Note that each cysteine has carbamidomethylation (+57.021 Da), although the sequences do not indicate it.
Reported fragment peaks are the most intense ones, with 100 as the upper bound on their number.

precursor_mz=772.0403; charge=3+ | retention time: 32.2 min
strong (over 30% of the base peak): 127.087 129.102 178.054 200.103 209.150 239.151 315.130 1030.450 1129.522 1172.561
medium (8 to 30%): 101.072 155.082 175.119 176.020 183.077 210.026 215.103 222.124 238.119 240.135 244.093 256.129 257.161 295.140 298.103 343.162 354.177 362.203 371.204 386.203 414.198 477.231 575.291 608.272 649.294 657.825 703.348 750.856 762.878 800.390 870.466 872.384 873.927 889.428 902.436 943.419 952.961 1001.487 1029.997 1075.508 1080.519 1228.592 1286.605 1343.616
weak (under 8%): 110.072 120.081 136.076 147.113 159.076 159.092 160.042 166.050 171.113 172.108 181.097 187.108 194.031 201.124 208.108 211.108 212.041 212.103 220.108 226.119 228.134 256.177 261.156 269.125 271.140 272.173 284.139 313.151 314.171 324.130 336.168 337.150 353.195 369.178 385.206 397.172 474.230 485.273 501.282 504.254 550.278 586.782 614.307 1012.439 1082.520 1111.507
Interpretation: GPTGPTGFVGESGAP[+15.9949]GELGRP[+15.9949]GER
Est. probability: 60%
Peak assignments: 127.087 (a2), 750.856 (y15^2), 1001.487 (y20^2), 800.390 (y16^2), 1029.997 (y21^2), 1080.519 (y22^2), 155.082 (b2), 902.436 (y18^2), 175.119 (y1), 657.825 (y13^2), 256.129 (b3), 238.119 (b3-18), 873.927 (y17^2), 952.961 (y19^2), 295.140 (b4-18), 228.134 (a3), 120.081 (imm F), 313.151 (b4), 550.278 (y10^2), 474.230 (y4), 614.307 (y12^2), 181.097 (y3^2), 1082.520 (y10-17)

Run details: Material from Macrostomum lignano was analysed. Conditions of this sample: strain: DV1; material: tail tissue; extract: deglycosylated. The peptides come from proteins digested with trypsin. MS instrument: Q Exactive | fragmentation: HCD.